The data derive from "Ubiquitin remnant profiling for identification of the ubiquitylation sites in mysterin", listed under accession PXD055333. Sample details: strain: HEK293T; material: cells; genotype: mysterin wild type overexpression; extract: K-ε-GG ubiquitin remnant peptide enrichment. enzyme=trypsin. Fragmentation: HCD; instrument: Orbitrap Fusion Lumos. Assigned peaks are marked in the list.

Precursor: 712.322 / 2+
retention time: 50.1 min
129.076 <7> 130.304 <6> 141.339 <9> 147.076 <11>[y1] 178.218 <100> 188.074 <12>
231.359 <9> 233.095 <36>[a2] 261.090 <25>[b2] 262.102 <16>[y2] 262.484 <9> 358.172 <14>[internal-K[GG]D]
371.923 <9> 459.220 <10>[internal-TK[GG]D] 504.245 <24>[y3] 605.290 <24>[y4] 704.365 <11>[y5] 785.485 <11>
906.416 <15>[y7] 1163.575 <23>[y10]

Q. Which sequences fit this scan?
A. MESGLSDVTK[GG]DQ, probability 99%

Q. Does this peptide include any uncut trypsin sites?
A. It has none.

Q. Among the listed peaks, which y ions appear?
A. y1, y2, y3, y4, y5, y7 and y10.

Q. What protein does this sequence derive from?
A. Protein THEM6 (THEM6, Q8WUY1), residues 197 to 208.

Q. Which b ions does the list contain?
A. b2.